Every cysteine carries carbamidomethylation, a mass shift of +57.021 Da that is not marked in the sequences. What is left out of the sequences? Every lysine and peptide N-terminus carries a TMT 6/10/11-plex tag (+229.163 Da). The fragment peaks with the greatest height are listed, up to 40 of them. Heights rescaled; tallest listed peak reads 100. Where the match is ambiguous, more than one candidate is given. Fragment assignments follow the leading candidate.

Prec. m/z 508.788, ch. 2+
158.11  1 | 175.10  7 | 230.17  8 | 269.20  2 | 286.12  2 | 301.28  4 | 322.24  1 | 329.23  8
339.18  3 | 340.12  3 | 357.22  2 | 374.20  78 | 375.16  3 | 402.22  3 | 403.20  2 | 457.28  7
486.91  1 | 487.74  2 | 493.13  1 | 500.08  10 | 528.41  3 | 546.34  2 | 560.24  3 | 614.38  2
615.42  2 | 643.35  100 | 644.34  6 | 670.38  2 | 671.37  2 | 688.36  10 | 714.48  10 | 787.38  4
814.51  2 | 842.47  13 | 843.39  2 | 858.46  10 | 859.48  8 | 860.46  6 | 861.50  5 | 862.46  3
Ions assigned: 175.10 = y1, 301.28 = a1, 329.23 = b1, 357.22 = y3-NH3, 374.20 = y3, 375.16 = y3 isotope, 457.28 = b2, 500.08 = precursor-H2O++, 528.41 = b3, 560.24 = y5, 615.42 = a4, 643.35 = b4, 644.34 = b4 isotope, 688.36 = y6, 714.48 = b5, 842.47 = b6, 843.39 = b6 isotope
Peptide candidates:
- VQADAQR 0.99
Modifications: only the fixed ones; Backbone bonds with an ion: 6 of 6; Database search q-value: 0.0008; From protein: Laminin subunit beta-3 (Lamb3, Q61087); Protein positions: 859-865; Precursor neutral mass: 1015.561 Da; Order taken from the database: none

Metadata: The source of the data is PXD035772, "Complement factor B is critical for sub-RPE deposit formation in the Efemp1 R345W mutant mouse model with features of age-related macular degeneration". The sample was prepared from Mus musculus. The digestion used trypsin. Spectra were acquired by CID fragmentation; the instrument was Orbitrap Fusion Lumos. MS2 resolution: low (0.5 m/z tolerance).